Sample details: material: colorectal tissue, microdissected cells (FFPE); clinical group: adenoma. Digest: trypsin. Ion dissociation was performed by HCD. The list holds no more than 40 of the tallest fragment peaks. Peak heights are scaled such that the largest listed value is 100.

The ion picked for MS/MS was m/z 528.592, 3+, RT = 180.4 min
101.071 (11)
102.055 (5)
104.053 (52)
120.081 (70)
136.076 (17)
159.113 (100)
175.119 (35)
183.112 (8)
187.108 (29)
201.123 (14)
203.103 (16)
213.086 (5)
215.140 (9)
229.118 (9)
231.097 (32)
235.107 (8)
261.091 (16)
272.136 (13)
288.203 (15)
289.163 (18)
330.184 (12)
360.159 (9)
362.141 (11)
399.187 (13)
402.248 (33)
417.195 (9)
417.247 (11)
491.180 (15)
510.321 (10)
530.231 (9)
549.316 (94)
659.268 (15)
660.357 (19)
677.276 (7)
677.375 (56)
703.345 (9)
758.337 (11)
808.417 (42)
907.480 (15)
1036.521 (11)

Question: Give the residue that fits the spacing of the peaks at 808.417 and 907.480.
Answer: The peaks are 99.063 apart, matching valine (V) with residue mass 99.068.

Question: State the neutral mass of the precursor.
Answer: The calculation (m/z − 1.00728) × 3 returns 1582.754 Da.

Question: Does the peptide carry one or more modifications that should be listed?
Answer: None.

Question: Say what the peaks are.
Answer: 175.12 -> y1 | 289.16 -> y2 | 402.25 -> y3 | 549.32 -> y4 | 677.38 -> y5 | 808.42 -> y6 | 907.48 -> y7 | 1036.52 -> y8 | 187.11 -> b2 | 417.20 -> b4 | 677.28 -> b6 | 272.14 -> y2-NH3 | 660.36 -> y5-NH3 | 399.19 -> b4-H2O | 530.23 -> b5-H2O | 659.27 -> b6-H2O | 758.34 -> b7-H2O | 159.11 -> a2 | 183.11 -> internal-VT-H2O | 201.12 -> internal-VT | 203.10 -> internal-TE-CO | 213.09 -> internal-TE-H2O | 229.12 -> internal-EV | 231.10 -> internal-TE | 261.09 -> internal-EM | 360.16 -> internal-MEV | 362.14 -> internal-TEM | 491.18 -> internal-TEME | 101.07 -> imm(Q) | 102.06 -> imm(E) | 104.05 -> imm(M) | 120.08 -> imm(F)

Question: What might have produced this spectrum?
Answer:
1. SVTEMEVMQFLNR (high, 99%)

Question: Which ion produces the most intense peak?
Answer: m/z: 159.113 | Ion: a2 | Description: the first 2 residues (SV), charge 1+, minus CO

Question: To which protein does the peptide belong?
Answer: Telomerase protein component 1 (TEP1, Q99973), residues 1003 to 1015.